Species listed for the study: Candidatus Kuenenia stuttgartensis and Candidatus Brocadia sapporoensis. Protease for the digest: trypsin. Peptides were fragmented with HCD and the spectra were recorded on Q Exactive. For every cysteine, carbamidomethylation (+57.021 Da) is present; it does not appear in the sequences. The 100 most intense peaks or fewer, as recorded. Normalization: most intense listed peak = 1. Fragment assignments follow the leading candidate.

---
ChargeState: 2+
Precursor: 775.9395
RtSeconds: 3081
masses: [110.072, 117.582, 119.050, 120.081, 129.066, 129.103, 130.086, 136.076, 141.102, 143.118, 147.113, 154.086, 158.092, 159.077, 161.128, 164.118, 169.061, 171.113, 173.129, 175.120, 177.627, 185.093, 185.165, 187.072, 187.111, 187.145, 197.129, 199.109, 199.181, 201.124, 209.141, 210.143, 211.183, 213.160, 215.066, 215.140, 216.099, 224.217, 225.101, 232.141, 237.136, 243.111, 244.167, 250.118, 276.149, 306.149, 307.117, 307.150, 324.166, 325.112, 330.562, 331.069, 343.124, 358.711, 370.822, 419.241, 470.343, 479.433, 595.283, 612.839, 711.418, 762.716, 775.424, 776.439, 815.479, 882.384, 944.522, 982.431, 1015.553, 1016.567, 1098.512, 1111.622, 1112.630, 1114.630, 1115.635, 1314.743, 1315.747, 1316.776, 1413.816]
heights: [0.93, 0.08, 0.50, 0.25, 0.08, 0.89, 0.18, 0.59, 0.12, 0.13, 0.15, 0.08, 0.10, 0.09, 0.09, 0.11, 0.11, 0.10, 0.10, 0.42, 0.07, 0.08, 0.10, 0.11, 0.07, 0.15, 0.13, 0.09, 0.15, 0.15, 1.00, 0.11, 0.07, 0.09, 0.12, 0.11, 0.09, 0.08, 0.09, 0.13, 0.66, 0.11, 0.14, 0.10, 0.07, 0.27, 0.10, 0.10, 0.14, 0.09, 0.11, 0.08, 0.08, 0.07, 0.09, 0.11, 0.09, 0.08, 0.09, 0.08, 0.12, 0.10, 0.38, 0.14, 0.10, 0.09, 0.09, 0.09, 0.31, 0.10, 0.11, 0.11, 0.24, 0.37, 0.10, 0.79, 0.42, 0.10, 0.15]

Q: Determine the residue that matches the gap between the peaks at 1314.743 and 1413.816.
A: Observed difference: 99.073. Matching residue: valine (V). Residue mass: 99.068.

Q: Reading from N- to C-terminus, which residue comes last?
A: It is arginine (R).

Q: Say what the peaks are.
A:
mz,ion
175.120,y1 +R
815.479,y8
944.522,y9 +E
1015.553,y10 +A
1114.630,y11 +V
1314.743,y13 +SI
1413.816,y14 +V
237.136,b2 +HV
324.166,b3 +S
158.092,y1-NH3
419.241,b4-H2O
209.141,a2
110.072,imm H
210.143,a2 M+1
1115.635,y11 M+1
1315.747,y13 M+1

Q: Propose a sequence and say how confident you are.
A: HVSIVAETGAQALVR
Assignment confidence: 99%
Runners-up: -

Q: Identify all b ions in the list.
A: b2 and b3.

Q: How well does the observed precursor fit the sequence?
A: +4.4 ppm, based on a calculated m/z of 775.9361.